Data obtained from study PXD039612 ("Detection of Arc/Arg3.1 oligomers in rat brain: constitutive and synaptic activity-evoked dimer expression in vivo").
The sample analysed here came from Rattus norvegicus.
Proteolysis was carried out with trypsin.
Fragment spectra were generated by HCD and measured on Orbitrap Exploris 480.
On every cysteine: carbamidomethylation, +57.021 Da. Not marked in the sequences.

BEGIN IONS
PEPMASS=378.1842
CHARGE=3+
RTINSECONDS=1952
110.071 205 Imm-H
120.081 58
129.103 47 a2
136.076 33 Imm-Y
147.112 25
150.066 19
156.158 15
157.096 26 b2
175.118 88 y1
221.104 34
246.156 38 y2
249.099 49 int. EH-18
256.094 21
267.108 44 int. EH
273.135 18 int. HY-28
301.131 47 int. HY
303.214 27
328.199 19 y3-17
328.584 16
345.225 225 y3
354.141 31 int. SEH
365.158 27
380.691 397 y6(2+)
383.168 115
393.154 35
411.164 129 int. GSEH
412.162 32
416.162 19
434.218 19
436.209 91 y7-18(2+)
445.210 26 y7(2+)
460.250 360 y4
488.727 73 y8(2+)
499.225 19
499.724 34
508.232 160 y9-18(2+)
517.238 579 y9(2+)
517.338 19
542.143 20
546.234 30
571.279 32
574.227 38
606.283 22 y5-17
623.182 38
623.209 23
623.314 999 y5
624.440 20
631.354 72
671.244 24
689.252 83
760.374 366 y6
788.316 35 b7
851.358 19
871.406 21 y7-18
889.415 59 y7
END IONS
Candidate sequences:
1. VGSEHYDVAR (confidence 0.99)
Modified residues: none | Intensity explained: 82% | Residues the ladder does not order: none